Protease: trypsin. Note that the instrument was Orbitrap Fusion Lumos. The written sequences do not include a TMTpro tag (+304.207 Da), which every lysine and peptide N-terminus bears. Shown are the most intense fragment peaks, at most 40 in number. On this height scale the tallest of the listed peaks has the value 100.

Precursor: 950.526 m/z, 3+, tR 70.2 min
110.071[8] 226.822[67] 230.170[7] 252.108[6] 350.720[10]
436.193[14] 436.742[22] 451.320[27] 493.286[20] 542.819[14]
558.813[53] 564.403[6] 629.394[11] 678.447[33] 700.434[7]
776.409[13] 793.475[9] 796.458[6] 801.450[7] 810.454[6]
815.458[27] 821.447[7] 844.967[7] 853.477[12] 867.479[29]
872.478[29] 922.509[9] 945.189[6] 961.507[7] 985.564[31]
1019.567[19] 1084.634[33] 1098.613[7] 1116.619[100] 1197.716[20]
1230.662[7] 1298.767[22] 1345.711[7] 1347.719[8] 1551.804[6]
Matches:
* GGPLADGIVITPSHNPPEDGGIK [0.99]
Modifications: only the fixed ones; Formula: C114[13C]14H207N29[15N]4O39; Intensity explained: 73%; Backbone bonds with an ion: 16 of 22; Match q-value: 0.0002; Measured neutral mass: 2848.556 Da
Matched peaks: 110.071 = imm(H); 252.108 = internal HN; 436.193 = internal PSHN; 451.320 = y1; 558.813 = y8²⁺; 564.403 = y2; 629.394 = b4; 678.447 = y4; 700.434 = b5; 776.409 = y12²⁺; 793.475 = y5; 801.450 = b14-H2O²⁺; 810.454 = b14²⁺; 815.458 = b6; 867.479 = b15²⁺; 872.478 = b7; 922.509 = y6; 985.564 = b8; 1019.567 = y7; 1084.634 = b9; 1098.613 = y8-H2O; 1116.619 = y8; 1197.716 = b10; 1230.662 = y9; 1298.767 = b11; 1551.804 = y12